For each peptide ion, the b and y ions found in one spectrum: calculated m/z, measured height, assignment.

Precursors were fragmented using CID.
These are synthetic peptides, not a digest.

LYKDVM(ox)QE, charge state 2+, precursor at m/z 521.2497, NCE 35
276.119 160 y2
277.155 290 b2
383.694 30 b6(2+)
405.250 90 b3
423.154 250 y3
447.723 180 b7(2+)
464.708 40 y7(2+)
619.345 230 b5
637.250 240 y5
765.345 999 y6
766.380 619 b6
894.439 160 b7
928.408 110 y7

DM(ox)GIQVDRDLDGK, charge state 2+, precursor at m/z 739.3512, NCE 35
263.070 30 b2
319.161 50 y3
320.091 40 b3
432.245 120 y4
433.175 50 b4
523.267 20 y9(2+)
547.272 30 y5
561.234 20 b5
579.809 30 y10(2+)
608.320 80 y11(2+)
660.302 30 b6
681.838 999 y12(2+)
703.373 210 y6
775.329 60 b7
818.400 100 y7
917.469 100 y8
931.430 40 b8
1045.527 130 y9
1046.457 220 b9
1159.541 110 b10
1215.633 30 y11
1274.568 370 b11
1331.590 40 b12

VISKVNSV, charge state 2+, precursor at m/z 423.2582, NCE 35
205.118 20 y2
213.160 360 b2
214.647 40 b4(2+)
300.192 20 b3
364.719 30 b7(2+)
373.724 20 y7(2+)
527.355 10 b5
546.325 20 y5
633.357 999 y6
641.398 30 b6
728.430 50 b7
746.441 40 y7

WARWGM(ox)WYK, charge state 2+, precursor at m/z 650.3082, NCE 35
258.124 64 b2
300.656 13 b4(2+)
310.176 461 y2
322.149 115 y4(2+)
329.166 13 b5(2+)
350.660 38 y5(2+)
402.684 26 b6(2+)
414.225 359 b3
495.724 205 b7(2+)
496.255 371 y3
521.750 282 y7(2+)
557.269 243 y8(2+)
577.255 487 b8(2+)
600.304 282 b4
643.291 115 y4
657.326 90 b5
700.312 115 y5
804.361 563 b6
886.392 320 y6
990.440 819 b7
1042.493 154 y7
1113.530 51 y8
1153.504 999 b8

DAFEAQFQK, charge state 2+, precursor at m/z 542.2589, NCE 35
187.071 70 b2
275.171 40 y2
275.653 10 y4(2+)
334.140 190 b3
422.240 210 y3
449.227 999 y7(2+)
463.182 230 b4
484.745 50 y8(2+)
534.219 519 b5
550.298 150 y4
621.336 450 y5
662.278 150 b6
750.378 480 y6
809.346 70 b7
897.446 220 y7
937.405 170 b8

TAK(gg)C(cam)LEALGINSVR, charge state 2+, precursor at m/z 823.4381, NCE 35
274.187 20 y2
361.219 60 y3
415.230 180 b3
475.262 330 y4
575.261 60 b4
588.346 120 y5
616.327 10 y11(2+)
645.368 999 y6
688.345 130 b5
737.396 689 y12(2+)
758.452 350 y7
772.914 40 y13(2+)
829.489 350 y8
888.424 150 b7
958.532 320 y9
1001.508 410 b8
1058.530 70 b9
1071.616 210 y10
1171.614 210 b10
1231.646 350 y11
1285.657 40 b11
1372.689 20 b12
1471.757 40 b13

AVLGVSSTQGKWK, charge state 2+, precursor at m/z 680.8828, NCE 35
284.197 30 b3
333.192 110 y2
341.218 130 b4
440.287 80 b5
461.287 70 y3
510.777 80 y9(2+)
518.309 110 y4
527.319 30 b6
539.288 310 y10(2+)
595.830 999 y11(2+)
607.830 10 b12(2+)
614.351 20 b7
645.364 70 y12(2+)
646.367 60 y5
747.415 110 y6
834.447 210 y7
843.457 30 b9
900.479 20 b10
921.479 789 y8
1020.547 110 y9
1028.573 70 b11
1077.569 280 y10
1190.653 90 y11
1214.653 80 b12

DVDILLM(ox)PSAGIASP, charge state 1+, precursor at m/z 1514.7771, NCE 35
669.382 20 b6
699.367 380 y8
816.417 180 b7
846.403 70 y9
913.470 10 b8
959.487 40 y10
1000.502 20 b9
1071.539 100 b10
1072.571 40 y11
1128.561 60 b11
1185.655 20 y12
1241.645 410 b12
1312.682 280 b13
1399.714 999 b14

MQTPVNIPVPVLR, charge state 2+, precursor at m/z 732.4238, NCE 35
260.106 29 b2
361.154 44 b3
387.271 15 y3
484.324 73 y4
552.350 59 y10(2+)
557.275 999 b5
602.874 88 y11(2+)
680.445 235 y6
784.402 73 b7
793.529 29 y7
907.572 44 y8
980.523 29 b9
1103.693 162 y10
1204.741 59 y11

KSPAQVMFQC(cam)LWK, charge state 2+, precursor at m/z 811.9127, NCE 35
333.192 159 y2
384.224 74 b4
441.221 11 y6(2+)
446.276 53 y3
506.741 21 y7(2+)
509.263 21 b9(2+)
512.283 42 b5
556.275 21 y8(2+)
589.278 53 b10(2+)
606.307 213 y4
611.351 191 b6
620.304 53 y9(2+)
645.820 53 b11(2+)
655.823 106 y10(2+)
704.349 999 y11(2+)
734.365 202 y5
738.860 213 b12(2+)
742.392 149 b7
747.865 733 y12(2+)
881.434 393 y6
889.460 106 b8
1012.474 670 y7
1017.519 106 b9
1111.543 361 y8
1177.549 42 b10
1239.601 191 y9
1290.633 213 b11
1310.638 42 y10
1407.691 340 y11
1476.713 128 b12
1494.723 117 y12

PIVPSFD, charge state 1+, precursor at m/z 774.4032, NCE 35
281.113 60 y2
310.213 20 b3
368.145 20 y3
465.198 999 y4
494.297 40 b5
564.266 130 y5
641.366 110 b6

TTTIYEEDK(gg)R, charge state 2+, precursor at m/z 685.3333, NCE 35
304.150 40 b3
417.257 549 y2
477.220 90 y6(2+)
532.284 130 y3
533.762 30 y7(2+)
580.298 60 b5
584.286 420 y8(2+)
634.810 30 y9(2+)
661.326 200 y4
709.340 20 b6
790.369 360 y5
838.383 20 b7
953.432 999 y6
1066.516 130 y7
1167.564 60 y8
1195.548 50 b9